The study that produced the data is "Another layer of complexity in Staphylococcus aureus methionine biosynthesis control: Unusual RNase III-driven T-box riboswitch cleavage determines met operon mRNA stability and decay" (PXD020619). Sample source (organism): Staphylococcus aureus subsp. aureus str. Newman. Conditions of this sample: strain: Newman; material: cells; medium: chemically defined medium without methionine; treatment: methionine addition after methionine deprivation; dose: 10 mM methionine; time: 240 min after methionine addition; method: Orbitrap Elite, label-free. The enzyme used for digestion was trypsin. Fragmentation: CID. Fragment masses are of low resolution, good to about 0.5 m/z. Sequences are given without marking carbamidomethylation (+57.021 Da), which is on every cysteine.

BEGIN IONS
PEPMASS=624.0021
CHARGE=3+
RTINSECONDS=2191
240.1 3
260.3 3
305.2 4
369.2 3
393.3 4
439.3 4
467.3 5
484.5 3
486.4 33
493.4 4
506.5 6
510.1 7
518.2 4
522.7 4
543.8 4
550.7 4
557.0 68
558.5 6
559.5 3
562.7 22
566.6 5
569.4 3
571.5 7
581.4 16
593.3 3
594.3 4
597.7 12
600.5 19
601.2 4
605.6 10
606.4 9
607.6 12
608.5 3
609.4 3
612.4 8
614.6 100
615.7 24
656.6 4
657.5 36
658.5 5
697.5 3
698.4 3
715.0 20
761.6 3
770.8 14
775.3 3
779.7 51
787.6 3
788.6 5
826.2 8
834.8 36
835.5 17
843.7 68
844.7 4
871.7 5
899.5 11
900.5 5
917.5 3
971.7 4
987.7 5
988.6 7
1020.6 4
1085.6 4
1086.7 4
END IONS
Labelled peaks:
- 486.4: y9++
- 562.7: y15+++
- 600.5: y16+++
- 607.6: b11++
- 657.5: y6+ or y12++
- 715.0: y13++
- 770.8: y14-H2O++ or y14-NH3++
- 779.7: y14++
- 843.7: y15++
- 899.5: b8+
- 900.5: b8+ isotope
- 971.7: y9+
- 1085.6: b10+
Proposed peptides:
1) ALQEDVKDGEKPVNLSK (near certain)
Modified residues: none
Mass error: +0.1 ppm
Matched intensity: 39%
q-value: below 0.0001
Protein match: Lipoprotein (NWMN_0428, A0A0H3K722)
Residues: 252-268
Species: Staphylococcus aureus
Neutral mass: 1868.984 Da